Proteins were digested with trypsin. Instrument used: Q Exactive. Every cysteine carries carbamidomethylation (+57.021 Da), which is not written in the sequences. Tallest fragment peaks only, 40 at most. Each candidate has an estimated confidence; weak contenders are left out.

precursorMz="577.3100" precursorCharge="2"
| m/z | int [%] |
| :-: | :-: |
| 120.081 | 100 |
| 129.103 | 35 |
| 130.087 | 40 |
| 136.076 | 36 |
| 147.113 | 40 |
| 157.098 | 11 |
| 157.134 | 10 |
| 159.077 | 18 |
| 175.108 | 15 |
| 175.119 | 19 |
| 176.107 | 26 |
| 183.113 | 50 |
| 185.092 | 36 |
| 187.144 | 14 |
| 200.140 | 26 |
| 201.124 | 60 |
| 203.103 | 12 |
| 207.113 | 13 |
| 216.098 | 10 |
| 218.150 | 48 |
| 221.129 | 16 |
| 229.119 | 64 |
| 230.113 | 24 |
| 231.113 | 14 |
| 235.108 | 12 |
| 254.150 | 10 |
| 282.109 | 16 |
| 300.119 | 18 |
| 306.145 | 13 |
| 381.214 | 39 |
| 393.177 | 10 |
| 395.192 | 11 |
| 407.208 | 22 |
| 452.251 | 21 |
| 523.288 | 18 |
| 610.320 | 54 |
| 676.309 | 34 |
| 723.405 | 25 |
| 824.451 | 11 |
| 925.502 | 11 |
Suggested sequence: LDTTLSAAYAK
Assignment confidence: 99%
PTMs: none
Chemical formula: C51H84N12O18
Calculated mass: 1152.6027 Da
Precursor mass error: +2.4 ppm
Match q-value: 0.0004
Precursor neutral mass: 1152.605 Da
Fragment annotation:
129.10  y1-H2O
130.09  y1-NH3
136.08  imm Y
147.11  y1
159.08  int(SA)
175.11  int(TT-CO)
185.09  int(TT-H2O)
200.14  y2-H2O
201.12  a2
203.10  int(TT)
207.11  int(AY-CO)
218.15  y2
229.12  b2
230.11  int(SAA)
235.11  int(AY)
306.15  int(AAY)
381.21  y3
393.18  int(SAAY)
452.25  y4
523.29  y5
610.32  y6
723.41  y7
824.45  y8
925.50  y9